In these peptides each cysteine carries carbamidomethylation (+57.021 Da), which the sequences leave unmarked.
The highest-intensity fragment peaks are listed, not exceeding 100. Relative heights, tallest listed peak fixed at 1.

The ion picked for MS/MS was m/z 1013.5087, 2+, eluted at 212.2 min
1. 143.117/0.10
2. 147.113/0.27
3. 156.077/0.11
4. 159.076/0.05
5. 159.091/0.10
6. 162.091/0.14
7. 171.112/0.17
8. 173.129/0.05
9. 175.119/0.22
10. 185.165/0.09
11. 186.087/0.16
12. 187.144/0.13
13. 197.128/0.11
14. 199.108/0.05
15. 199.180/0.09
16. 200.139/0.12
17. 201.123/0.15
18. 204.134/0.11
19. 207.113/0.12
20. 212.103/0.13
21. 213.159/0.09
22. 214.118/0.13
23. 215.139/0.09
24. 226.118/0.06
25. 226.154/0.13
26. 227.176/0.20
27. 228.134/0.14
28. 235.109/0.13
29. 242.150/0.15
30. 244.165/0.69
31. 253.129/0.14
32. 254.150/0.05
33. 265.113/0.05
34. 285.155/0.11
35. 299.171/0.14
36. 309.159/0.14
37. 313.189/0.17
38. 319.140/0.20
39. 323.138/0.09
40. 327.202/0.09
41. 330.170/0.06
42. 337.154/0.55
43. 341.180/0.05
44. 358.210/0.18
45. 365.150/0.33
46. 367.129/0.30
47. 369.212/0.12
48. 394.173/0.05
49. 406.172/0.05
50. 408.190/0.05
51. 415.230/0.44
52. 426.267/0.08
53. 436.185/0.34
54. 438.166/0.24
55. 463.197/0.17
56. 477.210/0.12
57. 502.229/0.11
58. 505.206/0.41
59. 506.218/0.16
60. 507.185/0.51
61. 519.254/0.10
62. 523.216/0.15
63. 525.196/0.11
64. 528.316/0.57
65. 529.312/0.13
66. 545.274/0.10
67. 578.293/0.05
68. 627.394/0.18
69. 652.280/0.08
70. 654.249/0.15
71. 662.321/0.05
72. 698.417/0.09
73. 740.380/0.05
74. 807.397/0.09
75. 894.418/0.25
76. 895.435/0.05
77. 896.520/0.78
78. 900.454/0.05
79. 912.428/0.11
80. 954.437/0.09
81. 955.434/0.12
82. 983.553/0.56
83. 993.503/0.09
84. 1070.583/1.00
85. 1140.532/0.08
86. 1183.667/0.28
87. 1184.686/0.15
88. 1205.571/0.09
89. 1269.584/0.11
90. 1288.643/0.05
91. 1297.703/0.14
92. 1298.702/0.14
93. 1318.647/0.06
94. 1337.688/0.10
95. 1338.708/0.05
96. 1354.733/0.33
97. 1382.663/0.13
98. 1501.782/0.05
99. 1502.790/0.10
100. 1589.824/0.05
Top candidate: ANIVM[Oxidation]VLEM[Oxidation]VSGGELFER (confidence 90%)
Modified residues: oxidation on M5 and oxidation on M9; Elemental formula: C87H144N22O29S2; Calculated mass: 2024.9911 Da; Share of listed intensity explained: 7%; Bonds covered: 9 of 17; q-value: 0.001; Protein match: Myosin light chain kinase, smooth muscle (MYLK, H0Z1F4); Position in protein: 1566-1583
Annotation: 175.119 y1 | 186.087 b2 | 299.171 b3 | 545.274 b5 | 807.397 y7 | 993.503 y9 | 1140.532 y10 | 1205.571 y11-CH4SO | 1269.584 y11 | 1382.663 y12

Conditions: The sample originates from Taeniopygia guttata. Sample details: run type: fraction series; extract: RIPA buffer protein extract, SDS-PAGE in-gel tryptic digest. Proteins were cut into peptides with trypsin. Setup: Q Exactive, HCD.